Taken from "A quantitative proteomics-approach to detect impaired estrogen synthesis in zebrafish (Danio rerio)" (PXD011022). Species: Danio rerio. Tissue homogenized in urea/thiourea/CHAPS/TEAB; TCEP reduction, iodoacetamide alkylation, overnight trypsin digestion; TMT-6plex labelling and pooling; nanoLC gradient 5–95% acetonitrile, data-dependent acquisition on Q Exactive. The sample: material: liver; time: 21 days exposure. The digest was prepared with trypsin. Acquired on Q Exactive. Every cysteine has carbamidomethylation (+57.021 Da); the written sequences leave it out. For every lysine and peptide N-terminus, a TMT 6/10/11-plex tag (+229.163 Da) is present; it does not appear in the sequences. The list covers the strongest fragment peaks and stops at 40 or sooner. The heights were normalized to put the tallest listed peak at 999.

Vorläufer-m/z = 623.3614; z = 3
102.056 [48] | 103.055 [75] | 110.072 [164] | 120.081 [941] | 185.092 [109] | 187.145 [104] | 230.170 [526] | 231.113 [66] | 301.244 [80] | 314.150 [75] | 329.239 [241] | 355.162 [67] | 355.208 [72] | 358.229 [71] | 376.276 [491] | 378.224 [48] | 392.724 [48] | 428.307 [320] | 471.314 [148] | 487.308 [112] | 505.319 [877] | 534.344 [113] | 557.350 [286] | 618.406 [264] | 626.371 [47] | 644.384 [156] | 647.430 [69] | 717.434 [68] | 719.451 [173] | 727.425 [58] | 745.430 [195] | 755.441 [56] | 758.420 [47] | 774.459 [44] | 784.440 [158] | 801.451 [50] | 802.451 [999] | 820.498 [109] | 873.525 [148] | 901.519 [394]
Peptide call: VVESTGVFTTIEK, 99%
Modified residues: only the fixed ones | Formula: C79[13C]8H144N16[15N]2O26 | Theoretical neutral mass: 1867.0708 Da | Precursor mass error: -4.5 ppm | Matched intensity: 83% | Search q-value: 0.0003 | From protein: Glyceraldehyde-3-phosphate dehydrogenase (gapdh, Q5XJ10) | Organism: Danio rerio | Neutral mass: 1867.062 Da | Cleavage: one end was not made by the enzyme | Residues the ladder does not order: none
Matched peaks: b6 = 802.451, Imm-F = 120.081, y2 = 505.319, cleaved tag = 230.170, y1 = 376.276, b7 = 901.519, b2 = 428.307, b3 = 557.350, y3 = 618.406, b1 = 329.239, b5 = 745.430, y4 = 719.451, b6-H2O = 784.440, b4 = 644.384, a7 = 873.525, y2-H2O = 487.308, y5 = 820.498, a1 = 301.244, a5 = 717.434, b5-H2O = 727.425, Imm-E = 102.056, b4-H2O = 626.371, a6 = 774.459